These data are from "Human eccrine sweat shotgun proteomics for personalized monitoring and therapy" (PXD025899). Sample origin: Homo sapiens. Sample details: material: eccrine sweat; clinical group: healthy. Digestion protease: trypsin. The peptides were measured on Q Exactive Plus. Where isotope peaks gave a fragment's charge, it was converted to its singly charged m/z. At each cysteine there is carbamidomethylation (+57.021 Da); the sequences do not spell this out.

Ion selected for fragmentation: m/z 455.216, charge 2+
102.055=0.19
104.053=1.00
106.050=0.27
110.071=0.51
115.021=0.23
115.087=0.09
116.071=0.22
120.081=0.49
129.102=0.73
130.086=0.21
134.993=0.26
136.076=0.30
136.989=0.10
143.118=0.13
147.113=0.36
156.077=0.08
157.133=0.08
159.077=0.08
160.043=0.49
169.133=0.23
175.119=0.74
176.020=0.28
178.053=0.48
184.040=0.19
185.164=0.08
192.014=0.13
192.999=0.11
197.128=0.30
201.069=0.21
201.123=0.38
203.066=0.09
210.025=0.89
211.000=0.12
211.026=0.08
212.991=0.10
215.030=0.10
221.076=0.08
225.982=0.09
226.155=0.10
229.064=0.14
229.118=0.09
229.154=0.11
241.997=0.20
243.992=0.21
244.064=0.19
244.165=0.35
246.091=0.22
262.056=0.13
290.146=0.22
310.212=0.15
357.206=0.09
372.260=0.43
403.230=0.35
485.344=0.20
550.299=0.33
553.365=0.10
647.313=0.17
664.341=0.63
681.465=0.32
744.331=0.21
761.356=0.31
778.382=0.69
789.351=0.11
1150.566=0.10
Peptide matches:
1. MNNFLDR [0.99]
Modifications: none
Chemical formula: C38H60N12O12S
Cleavages seen: 6 of 6
Protein match: Desmoglein-1 (DSG1, Q02413)
Measured neutral mass: 908.417 Da
Specificity: one end was not made by the enzyme
Stretches of unproven order: none
Marked peaks:
ion	m/z
imm M	104.053
imm F	120.081
y1	175.119
b2-NH3	229.064
b2	246.091
y2	290.146
y3	403.230
y4	550.299
y5-NH3	647.313
y5	664.341
y6-NH3	761.356
y6	778.382